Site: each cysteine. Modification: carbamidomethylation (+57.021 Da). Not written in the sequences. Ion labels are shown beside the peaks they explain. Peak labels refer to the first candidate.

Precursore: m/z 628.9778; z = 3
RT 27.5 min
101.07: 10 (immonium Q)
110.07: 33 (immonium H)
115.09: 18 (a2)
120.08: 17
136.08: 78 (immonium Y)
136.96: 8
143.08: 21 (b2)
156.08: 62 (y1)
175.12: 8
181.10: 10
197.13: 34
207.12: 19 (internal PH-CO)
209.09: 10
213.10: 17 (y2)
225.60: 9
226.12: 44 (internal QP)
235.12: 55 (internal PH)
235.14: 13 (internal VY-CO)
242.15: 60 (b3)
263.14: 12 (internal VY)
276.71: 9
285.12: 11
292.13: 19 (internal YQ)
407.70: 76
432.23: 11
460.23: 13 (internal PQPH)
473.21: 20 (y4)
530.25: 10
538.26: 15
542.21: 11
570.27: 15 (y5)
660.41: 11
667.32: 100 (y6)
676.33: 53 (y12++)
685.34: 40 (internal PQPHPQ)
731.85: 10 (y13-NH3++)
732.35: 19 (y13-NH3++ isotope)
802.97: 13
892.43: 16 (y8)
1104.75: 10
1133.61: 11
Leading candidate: AAVYQPQPHPQPPPYGH with an M+1 precursor, very likely
Modifications: none
Intensity explained: 73%
Protein's organism: Homo sapiens
Order taken from the database: Y4-Q5, P6-H9, P10-Q11, P14-Y15

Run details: Sample origin: Homo sapiens. Fragmentation = HCD.